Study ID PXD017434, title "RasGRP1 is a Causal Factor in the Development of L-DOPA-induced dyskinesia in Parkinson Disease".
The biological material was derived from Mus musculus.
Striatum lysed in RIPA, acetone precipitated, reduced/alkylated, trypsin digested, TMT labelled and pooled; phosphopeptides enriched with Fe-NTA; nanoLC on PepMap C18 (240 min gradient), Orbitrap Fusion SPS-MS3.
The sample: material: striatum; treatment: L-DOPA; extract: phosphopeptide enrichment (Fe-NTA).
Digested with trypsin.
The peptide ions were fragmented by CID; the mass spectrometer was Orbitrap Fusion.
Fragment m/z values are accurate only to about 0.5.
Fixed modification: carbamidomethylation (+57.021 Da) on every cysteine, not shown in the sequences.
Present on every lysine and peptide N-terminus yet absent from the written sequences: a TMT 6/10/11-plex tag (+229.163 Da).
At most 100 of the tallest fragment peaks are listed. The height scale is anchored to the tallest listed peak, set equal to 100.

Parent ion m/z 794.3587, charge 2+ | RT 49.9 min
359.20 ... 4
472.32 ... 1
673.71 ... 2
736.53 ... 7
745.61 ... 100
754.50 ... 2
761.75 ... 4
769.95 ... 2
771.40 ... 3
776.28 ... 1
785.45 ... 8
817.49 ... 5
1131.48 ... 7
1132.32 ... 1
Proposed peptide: LETEDTSGS(ph)PSR (0.65) / LETEDTS(ph)GSPSR (0.15) / LETEDT(ph)SGSPSR (0.05)
Too few site-determining ions to place the modification firmly.
Protein's organism: Mus musculus | Observed mass: 1586.703 Da
Assigned peaks, taking the likeliest candidate: 359.20: y(3), 472.32: b(2), 745.61: parent-H3PO4++, 754.50: y(7)-NH3, 771.40: y(7), 785.45: parent-H2O++, 817.49: b(5), 1131.48: b(9)-H3PO4, 1132.32: b(9)-H3PO4 M+1